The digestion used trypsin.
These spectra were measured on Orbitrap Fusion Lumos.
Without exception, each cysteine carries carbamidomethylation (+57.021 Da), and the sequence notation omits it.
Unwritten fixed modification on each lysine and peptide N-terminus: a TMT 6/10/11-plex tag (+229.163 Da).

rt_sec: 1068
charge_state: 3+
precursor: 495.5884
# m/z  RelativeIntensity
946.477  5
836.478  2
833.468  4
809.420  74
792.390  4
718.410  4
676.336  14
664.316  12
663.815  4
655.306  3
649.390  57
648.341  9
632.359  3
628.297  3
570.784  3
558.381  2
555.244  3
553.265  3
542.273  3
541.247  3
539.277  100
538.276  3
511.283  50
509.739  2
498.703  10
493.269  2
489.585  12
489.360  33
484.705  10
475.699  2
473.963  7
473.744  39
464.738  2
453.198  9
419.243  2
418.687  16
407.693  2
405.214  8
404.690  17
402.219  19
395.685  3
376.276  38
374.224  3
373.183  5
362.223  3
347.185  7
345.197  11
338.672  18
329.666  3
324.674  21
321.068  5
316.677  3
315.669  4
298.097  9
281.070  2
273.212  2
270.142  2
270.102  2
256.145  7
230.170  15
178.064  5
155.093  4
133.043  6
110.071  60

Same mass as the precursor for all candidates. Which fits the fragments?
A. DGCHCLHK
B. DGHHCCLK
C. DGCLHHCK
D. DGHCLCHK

B. b and y ions that find a matching peak: 6 for A, 18 for B, 6 for C and 10 for D.

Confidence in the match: 0.99
Fragment matches:
m/z 376.276: y_1+ +K
m/z 489.360: y_2+ +L
m/z 649.390: y_3+ +C
m/z 809.420: y_4+ +C
m/z 405.214: y_4++
m/z 946.477: y_5+ +H
m/z 473.744: y_5++
m/z 542.273: y_6++ +H
m/z 570.784: y_7++ +G
m/z 345.197: b_1+ +D
m/z 402.219: b_2+ +G
m/z 539.277: b_3+ +H
m/z 270.142: b_3++
m/z 676.336: b_4+ +H
m/z 338.672: b_4++
m/z 418.687: b_5++ +C
m/z 498.703: b_6++ +C
m/z 555.244: b_7++ +L
m/z 632.359: y_3-NH3+
m/z 792.390: y_4-NH3+
m/z 329.666: b_4-H2O++
m/z 374.224: a_2+
m/z 511.283: a_3+
m/z 648.341: a_4+
m/z 489.585: precursor-H2O+++
m/z 270.102: int. HC-CO
m/z 298.097: int. HC
m/z 321.068: int. CC
m/z 110.071: imm H
m/z 133.043: imm C(cam)
m/z 230.170: whole tag